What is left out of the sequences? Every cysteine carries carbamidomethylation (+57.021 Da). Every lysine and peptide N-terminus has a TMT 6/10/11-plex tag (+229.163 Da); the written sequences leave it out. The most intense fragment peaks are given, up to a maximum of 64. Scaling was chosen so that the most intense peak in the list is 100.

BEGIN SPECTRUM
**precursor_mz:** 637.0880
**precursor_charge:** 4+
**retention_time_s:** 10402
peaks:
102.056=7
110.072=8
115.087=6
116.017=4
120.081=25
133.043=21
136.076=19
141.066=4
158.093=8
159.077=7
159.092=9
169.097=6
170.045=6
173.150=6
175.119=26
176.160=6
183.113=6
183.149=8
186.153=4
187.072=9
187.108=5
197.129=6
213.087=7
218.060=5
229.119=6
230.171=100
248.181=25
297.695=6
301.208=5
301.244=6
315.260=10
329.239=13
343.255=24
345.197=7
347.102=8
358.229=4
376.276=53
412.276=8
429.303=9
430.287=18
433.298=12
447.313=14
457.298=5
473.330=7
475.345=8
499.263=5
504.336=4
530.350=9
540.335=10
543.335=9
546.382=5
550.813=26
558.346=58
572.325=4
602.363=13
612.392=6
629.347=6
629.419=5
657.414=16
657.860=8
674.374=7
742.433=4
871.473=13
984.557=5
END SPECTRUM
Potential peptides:
1. ISQVCGELDVDGLRGDIVTNR, probability 90%
Modifications: only the fixed ones
Elemental formula: C103[13C]4H182N31[15N]O37S
Calculated monoisotopic mass: 2544.3169 Da
Precursor error: +2.4 ppm
Matched intensity: 48%
Cleavages seen: 8 of 20
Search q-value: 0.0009
Protein: Mg-protoporphyrin IX chelatase (chlI, Q4G388)
Protein positions: 277-297
Species: Emiliania huxleyi
Stretches of unproven order: C5-D9, V10-D11, G12-D16, I17-N20
Interpreted peaks:
  102.056 imm E
  133.043 imm C(cam)
  158.093 y1-17
  175.119 y1
  230.171 tag ion
  315.260 a1
  343.255 b1
  347.102 int(CGE)
  412.276 b2-18
  430.287 b2
  530.350 a3
  540.335 b3-18
  550.813 y10^2+
  558.346 b3
  602.363 y5
  629.419 a4
  657.414 b4
  657.860 y12^2+

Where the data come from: The sample originates from Emiliania huxleyi. Proteins were digested with trypsin. The peptide ions were fragmented by HCD; the mass spectrometer was Q Exactive HF.